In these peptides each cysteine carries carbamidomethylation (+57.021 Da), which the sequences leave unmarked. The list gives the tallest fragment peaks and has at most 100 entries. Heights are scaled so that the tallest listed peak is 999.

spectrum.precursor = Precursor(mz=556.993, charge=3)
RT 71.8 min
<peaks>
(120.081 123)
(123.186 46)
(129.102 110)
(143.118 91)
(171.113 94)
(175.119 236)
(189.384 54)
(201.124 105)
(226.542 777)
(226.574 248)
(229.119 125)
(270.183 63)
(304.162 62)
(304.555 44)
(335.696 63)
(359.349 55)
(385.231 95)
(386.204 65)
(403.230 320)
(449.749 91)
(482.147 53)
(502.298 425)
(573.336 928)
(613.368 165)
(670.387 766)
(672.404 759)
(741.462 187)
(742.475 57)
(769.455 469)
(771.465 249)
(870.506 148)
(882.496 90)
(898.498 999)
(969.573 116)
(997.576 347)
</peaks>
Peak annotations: 175.119 is y(1), 304.162 is y(2), 403.230 is y(3), 502.298 is y(4), 573.336 is y(5), 672.404 is y(6), 771.465 is y(7), 613.368 is b(5), 670.387 is b(6), 335.696 is b(6)(2+), 769.455 is b(7), 385.231 is b(7)(2+), 898.498 is b(8), 449.749 is b(8)(2+), 997.576 is b(9), 386.204 is y(3)-NH3, 882.496 is y(8)-H2O, 741.462 is a(7), 870.506 is a(8), 969.573 is a(9), 143.118 is internal-VA-CO, 171.113 is internal-VA, 201.124 is internal-VE-CO, 229.119 is internal-VE, 270.183 is internal-VVA
Peptide candidates:
1) RLTLEGVEVVAVVER: 0.99
Mods: none; Formula: C73H129N21O23; Calculated monoisotopic mass: 1667.9570 Da; Matched intensity: 82%; Protein match: FAD-dependent oxidoreductase (CBS1_02305, A0ABX5QU62); Precursor neutral mass: 1667.957 Da; Order not shown by the fragments: R1-E5

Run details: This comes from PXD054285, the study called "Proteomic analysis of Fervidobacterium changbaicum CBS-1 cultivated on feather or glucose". The biological source of the sample is Fervidobacterium changbaicum. Experimental condition: strain: CBS-1; genome: CP026721. Peptides were produced with trypsin as the protease. MS/MS acquired on Orbitrap Exploris 480.